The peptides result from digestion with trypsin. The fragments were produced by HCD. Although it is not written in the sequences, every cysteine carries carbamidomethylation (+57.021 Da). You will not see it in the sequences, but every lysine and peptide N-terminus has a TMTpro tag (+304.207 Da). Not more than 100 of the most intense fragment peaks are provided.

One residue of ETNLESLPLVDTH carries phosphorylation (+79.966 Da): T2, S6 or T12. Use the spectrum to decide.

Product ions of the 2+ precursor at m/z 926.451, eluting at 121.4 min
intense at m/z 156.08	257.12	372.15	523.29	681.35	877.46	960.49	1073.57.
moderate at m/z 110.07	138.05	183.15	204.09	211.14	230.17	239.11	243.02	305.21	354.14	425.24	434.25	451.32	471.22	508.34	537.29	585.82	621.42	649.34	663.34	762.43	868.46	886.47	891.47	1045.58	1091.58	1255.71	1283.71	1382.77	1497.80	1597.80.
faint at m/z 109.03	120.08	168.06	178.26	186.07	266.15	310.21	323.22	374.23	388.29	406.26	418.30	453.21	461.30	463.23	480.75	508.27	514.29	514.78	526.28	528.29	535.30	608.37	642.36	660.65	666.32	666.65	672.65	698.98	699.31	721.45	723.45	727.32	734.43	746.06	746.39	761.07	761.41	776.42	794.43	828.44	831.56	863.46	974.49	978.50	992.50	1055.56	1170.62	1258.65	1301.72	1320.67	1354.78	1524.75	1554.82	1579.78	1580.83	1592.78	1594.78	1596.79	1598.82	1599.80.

Answer: S6 (ETNLES(ph)LPLVDTH). Agreement with b3 at 649.34, b4 at 762.43 and b5 at 891.47 is found for S6 but not for T2. The ions y2 at 257.12, y3 at 372.15 and y6 at 681.35 fit S6 and not T12.

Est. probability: 99%
Peak identities: 156.08: y1 | 257.12: y2 | 372.15: y3 | 471.22: y4 | 681.35: y6 | 794.43: y7 | 434.25: b1 | 535.30: b2 | 649.34: b3 | 762.43: b4 | 891.47: b5 | 239.11: y2-H2O | 354.14: y3-H2O | 453.21: y4-H2O | 663.34: y6-H2O | 776.42: y7-H2O | 863.46: y8-H3PO4 | 992.50: y9-H3PO4 | 1320.67: y12-H3PO4 | 960.49: b6-H3PO4 | 1073.57: b7-H3PO4 | 1170.62: b8-H3PO4 | 1283.71: b9-H3PO4 | 1382.77: b10-H3PO4 | 1497.80: b11-H3PO4 | 406.26: a1 | 734.43: a4 | 877.46: parent-H3PO4²⁺ | 183.15: internal LP-CO | 211.14: internal LP | 310.21: internal PLV | 425.24: internal PLVD | 526.28: internal PLVDT | 110.07: immonium H | 305.21: whole tag